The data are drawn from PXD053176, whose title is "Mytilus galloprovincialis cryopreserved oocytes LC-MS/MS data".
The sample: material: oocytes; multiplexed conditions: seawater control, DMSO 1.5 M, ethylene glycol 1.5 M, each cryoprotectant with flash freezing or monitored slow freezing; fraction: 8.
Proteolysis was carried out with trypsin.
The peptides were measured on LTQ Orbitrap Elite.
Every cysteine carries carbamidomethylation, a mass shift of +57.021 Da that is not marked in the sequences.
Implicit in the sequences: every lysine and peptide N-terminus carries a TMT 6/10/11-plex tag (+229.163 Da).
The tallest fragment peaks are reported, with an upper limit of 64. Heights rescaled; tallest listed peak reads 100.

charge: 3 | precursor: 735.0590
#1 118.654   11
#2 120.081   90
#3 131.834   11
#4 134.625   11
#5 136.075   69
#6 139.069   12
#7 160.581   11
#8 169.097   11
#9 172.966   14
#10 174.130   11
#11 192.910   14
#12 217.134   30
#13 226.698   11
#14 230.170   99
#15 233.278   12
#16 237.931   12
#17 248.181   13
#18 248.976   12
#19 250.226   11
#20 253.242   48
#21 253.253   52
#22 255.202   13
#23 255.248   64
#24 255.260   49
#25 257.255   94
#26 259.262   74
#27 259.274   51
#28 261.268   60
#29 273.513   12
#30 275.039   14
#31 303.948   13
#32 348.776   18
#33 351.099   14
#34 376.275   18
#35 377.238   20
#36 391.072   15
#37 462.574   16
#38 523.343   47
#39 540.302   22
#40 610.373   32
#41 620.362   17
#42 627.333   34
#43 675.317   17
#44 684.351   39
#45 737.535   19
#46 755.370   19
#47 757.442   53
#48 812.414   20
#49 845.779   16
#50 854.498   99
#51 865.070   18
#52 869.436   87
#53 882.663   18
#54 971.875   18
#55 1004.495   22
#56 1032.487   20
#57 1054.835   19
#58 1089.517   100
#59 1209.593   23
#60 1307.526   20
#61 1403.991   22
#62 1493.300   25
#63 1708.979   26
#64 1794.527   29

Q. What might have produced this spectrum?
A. FYSGQGYGFIPFSFK [99%]

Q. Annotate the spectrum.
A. imm. F at 120.081, imm. Y at 136.075, tag ion at 230.170, y1+ at 376.275, b1+ at 377.238, y2+ at 523.343, b2+ at 540.302, y3+ at 610.373, b3+ at 627.333, b4+ at 684.351, y4+ at 757.442, b5+ at 812.414, y5+ at 854.498, b6+ at 869.436, b7+ at 1032.487, b8+ at 1089.517

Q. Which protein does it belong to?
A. V-type proton ATPase subunit a (MGAL_10B027985, A0A8B6DAR5), residues 862 to 876.

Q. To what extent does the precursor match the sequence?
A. Calc. m/z 735.0591, error -0.2 ppm.

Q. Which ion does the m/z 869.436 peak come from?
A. The peak at m/z 869.436 belongs to b6+, i.e. the first 6 residues (FYSGQG), charge 1+.